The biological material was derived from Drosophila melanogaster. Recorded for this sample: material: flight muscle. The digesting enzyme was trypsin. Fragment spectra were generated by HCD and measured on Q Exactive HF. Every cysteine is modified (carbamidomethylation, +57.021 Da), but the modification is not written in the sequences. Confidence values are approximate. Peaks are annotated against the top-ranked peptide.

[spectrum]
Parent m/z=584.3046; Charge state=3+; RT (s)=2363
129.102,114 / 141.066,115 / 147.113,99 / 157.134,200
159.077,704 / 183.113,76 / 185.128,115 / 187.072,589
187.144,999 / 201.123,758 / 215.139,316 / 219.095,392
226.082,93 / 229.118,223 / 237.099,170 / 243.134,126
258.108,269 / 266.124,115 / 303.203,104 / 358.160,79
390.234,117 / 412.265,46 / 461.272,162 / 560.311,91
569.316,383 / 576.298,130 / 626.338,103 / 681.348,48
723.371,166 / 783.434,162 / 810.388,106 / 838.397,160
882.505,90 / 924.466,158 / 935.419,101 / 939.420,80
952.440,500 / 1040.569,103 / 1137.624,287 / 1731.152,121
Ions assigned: {"147.113": "y1", "412.265": "y3", "783.434": "y6", "882.505": "y7", "1040.569": "y9", "1137.624": "y10", "569.316": "y10^2", "626.338": "y11^2", "187.072": "b2", "258.108": "b3", "129.102": "y1-H2O", "560.311": "y10-H2O^2", "159.077": "a2", "358.160": "int VEE"}
Assignment: DAALENPGTVEELHKK (99%)
Mods: none
Chemical formula: C75H123N21O27
Theoretical neutral mass: 1749.8897 Da
Error: +1.3 ppm
Matched intensity: 36%
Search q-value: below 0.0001